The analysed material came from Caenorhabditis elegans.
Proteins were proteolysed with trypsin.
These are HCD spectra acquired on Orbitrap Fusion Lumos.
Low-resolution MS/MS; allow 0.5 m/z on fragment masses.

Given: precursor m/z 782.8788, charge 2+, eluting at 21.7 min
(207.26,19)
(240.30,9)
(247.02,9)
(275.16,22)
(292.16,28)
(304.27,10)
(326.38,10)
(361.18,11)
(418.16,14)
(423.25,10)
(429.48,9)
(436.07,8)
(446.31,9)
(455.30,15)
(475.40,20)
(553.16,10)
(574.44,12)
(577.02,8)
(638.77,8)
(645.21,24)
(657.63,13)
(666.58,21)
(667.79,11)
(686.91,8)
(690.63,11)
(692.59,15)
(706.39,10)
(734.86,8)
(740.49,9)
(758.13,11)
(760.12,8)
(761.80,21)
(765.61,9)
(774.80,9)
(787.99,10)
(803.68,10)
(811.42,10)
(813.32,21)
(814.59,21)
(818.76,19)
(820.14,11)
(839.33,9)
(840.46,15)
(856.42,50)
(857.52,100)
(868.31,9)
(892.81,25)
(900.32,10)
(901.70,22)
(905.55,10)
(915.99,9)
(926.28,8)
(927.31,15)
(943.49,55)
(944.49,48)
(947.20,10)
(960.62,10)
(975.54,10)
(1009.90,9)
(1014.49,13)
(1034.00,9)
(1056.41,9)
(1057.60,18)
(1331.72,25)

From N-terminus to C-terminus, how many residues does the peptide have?
Its length is 14 residues.

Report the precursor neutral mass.
From (m/z − 1.00728) × 2 we get 1563.743 Da.

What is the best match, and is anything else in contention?
- AYGGC(cam)LSPNAVK(carb)ER	90%

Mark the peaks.
304.27  y2
475.40  y3
574.44  y4
645.21  y5
856.42  y7
943.49  y8
292.16  b3

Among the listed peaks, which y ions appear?
y2, y3, y4, y5, y7 and y8.

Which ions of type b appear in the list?
b3.

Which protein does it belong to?
Large ribosomal subunit protein eL34 (rpl-34, A3QMC5), residues 75 to 88.

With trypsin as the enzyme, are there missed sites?
It has none.